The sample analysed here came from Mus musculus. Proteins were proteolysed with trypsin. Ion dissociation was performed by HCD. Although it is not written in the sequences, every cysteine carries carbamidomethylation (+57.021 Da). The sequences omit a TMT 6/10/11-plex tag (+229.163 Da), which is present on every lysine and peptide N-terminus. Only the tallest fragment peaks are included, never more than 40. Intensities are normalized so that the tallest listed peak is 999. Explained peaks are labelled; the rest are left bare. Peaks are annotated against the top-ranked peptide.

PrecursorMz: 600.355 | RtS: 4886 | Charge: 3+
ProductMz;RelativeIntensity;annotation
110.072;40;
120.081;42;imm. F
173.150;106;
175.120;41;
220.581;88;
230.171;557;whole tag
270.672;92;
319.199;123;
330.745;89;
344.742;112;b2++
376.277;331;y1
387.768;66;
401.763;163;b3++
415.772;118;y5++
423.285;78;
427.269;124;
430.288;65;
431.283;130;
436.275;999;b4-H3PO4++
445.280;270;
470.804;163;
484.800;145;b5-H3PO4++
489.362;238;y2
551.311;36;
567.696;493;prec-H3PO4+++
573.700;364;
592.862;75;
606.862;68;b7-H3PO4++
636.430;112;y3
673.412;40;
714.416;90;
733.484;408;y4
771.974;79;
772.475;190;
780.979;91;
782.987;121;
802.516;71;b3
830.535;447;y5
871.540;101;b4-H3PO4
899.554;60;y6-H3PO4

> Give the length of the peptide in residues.
Residues: 9.

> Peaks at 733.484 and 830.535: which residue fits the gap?
That is a gap of 97.051, so it matches proline (P) (residue mass 97.053).

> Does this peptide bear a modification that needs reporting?
Yes, modified as follows: phosphorylation on S4.

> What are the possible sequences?
TKNS(+79.97)PPFLK (prob. 99%)

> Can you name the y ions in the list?
y1, y2, y3, y4 and y5.